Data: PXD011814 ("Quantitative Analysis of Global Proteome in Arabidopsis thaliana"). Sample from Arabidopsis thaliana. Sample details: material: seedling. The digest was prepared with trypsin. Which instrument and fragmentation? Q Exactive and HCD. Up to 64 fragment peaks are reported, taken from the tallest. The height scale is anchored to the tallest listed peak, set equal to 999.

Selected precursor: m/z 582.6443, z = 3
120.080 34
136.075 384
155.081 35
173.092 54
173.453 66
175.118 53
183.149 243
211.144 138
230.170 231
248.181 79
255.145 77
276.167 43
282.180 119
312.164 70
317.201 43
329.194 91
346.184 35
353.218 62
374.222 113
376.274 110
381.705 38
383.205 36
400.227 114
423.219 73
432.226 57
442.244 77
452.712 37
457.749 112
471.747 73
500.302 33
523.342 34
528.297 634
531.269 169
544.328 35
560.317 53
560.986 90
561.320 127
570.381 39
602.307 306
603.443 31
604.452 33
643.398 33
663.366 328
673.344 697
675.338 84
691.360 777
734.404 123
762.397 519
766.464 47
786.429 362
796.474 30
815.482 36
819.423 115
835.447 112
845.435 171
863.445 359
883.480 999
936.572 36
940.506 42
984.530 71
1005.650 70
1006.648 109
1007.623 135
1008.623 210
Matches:
1) [TMT6plex]-SGPGYATPLAAMAGPR: 99%
Chemical formula: C74[13C]4H125N20[15N]O22S; Error: -1.3 ppm; Explained intensity: 78%; Cleavages seen: 13 of 15; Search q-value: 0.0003; Measured neutral mass: 1744.911 Da; Order not shown by the fragments: P3-G4, G14-P15
Labelled peaks: y9 at 883.480 | b5 at 691.360 | y7 at 673.344 | b4 at 528.297 | b6 at 762.397 | immonium Y at 136.075 | y8 at 786.429 | b7 at 863.445 | a5 at 663.366 | y6 at 602.307 | internal-PL-CO at 183.149 | intact tag at 230.170 | b7-H2O at 845.435 | y5 at 531.269 | internal-PL at 211.144 | a6 at 734.404 | internal-PLA at 282.180 | y4 at 400.227 | b2 at 374.222 | a7 at 835.447 | y3 at 329.194 | y9²⁺ at 442.244 | y2-NH3 at 255.145 | y10 at 984.530 | y3-NH3 at 312.164 | internal-PLAA at 353.218 | internal-AT at 173.092 | y1 at 175.118 | b1 at 317.201 | y4-NH3 at 383.205 | internal-GP at 155.081 | a4 at 500.302